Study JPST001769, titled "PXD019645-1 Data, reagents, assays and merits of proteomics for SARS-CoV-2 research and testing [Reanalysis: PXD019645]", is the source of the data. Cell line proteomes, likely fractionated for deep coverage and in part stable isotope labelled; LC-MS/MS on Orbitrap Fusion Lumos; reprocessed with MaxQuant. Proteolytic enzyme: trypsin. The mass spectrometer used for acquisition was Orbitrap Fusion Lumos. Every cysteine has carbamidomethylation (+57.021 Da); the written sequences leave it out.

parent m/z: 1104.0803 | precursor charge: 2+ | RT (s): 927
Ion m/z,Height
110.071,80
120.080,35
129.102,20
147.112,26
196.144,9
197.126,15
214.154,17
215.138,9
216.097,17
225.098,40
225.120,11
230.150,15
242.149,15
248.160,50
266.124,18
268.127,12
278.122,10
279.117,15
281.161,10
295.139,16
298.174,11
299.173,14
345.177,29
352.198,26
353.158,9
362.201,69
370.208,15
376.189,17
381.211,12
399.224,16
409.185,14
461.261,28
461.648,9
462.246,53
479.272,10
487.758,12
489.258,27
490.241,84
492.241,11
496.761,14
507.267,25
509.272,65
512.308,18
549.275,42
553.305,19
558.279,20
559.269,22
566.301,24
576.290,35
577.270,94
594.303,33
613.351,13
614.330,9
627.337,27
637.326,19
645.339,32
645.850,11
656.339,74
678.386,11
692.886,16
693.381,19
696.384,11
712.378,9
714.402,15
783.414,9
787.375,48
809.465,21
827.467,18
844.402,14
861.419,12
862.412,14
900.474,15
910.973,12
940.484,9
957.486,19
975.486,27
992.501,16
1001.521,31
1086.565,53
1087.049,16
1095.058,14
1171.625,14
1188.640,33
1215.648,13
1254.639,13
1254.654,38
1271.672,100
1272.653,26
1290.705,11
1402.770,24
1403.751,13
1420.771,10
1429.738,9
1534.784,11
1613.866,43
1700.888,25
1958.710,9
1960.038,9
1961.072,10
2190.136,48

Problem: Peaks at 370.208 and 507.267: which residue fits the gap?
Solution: The gap comes to 137.059. The residue that fits is histidine (H), residue mass 137.059.

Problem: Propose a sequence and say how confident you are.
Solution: QLGAHSPSTLLTTLMFFNTK
How sure: secure

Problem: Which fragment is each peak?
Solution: imm H 110.071, imm F 120.080, y1-H2O 129.102, y1 147.112, int. TL-H2O 197.126, a2 214.154, int. TL 215.138, int. NT 216.097, int. HS 225.098, b2-NH3 225.120, y2-H2O 230.150, b2 242.149, y2 248.160, int. GAH 266.124, int. MF 279.117, b3-H2O 281.161, b3 299.173, y3-NH3 345.177, b4-H2O 352.198, int. GAHS 353.158, y3 362.201, b4 370.208, int. PSTL 399.224, int. FFN 409.185, a5 479.272, b10-H2O++ 487.758, b5-H2O 489.258, b5-NH3 490.241, y4-NH3 492.241, b10++ 496.761, b5 507.267, y4 509.272, int. PSTLL 512.308, b11++ 553.305, a6 566.301, b6-H2O 576.290, b6-NH3 577.270, b6 594.303, int. PSTLLT 613.351, b13-H2O++ 645.339, b13-NH3++ 645.850, y5 656.339, y6 787.375, b9-H2O 861.419, b9-NH3 862.412, y7 900.474, y16-NH3++ 910.973, b10-NH3 975.486, b10 992.501, y8 1001.521, parent-H2O++ 1095.058, b12-H2O 1188.640, y10 1215.648, b14-H2O 1402.770, b14-NH3 1403.751, b14 1420.771, b15-NH3 1534.784, y14 1613.866, y15 1700.888, b18 1960.038

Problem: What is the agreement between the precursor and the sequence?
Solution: The error is +0.2 ppm, given a calculated m/z of 1104.0801.

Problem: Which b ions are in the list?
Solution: b2, b3, b4, b5, b6, b10, b11, b14 and b18.

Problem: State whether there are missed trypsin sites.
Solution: Missed sites: 0.